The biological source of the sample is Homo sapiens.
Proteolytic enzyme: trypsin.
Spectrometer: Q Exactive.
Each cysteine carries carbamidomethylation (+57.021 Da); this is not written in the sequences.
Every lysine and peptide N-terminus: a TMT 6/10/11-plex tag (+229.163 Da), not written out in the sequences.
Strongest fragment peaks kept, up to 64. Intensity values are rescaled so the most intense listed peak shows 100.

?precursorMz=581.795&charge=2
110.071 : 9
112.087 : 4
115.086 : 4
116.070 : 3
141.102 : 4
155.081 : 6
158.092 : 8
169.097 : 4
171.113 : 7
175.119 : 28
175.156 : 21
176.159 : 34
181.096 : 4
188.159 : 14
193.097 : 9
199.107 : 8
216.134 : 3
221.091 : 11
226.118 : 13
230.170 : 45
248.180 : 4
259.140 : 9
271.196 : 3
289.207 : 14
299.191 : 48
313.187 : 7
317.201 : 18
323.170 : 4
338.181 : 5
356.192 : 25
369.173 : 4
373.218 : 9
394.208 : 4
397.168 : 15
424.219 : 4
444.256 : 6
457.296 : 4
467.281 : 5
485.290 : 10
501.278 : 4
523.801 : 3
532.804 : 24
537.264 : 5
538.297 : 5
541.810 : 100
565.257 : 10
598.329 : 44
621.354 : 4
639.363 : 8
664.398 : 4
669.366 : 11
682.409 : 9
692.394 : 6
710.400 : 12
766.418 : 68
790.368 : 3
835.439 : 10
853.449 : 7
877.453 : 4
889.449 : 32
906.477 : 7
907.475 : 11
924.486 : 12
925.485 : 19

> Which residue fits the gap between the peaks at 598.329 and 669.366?
The two peaks differ by 71.037; this matches alanine (A), residue mass 71.037.

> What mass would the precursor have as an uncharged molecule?
Neutral mass: 1161.575 Da; formula: (m/z − 1.00728) × 2.

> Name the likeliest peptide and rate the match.
S(ph)PAPGAPTR, confident

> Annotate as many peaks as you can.
y1: 175.12
y3: 373.22
y4: 444.26
y5: 501.28
y6: 598.33
y7: 669.37
y8: 766.42
b1: 397.17
b3: 565.26
b6: 790.37
y1-NH3: 158.09
y2-NH3: 259.14
y3-NH3: 356.19
b3-H3PO4: 467.28
b5-H3PO4: 621.35
b6-H3PO4: 692.39
a1: 369.17
a3: 537.26
prec-H3PO4²⁺: 532.80
int(APG): 226.12
int(PAPG): 323.17
int(PAPGA): 394.21
int(PGAPT): 424.22
R-NH3 immonium: 112.09
tag ion: 230.17

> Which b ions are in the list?
b1, b3 and b6.

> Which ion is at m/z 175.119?
m/z 175.119: y1, the last residue (R), charge 1+.

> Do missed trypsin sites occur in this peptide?
Zero.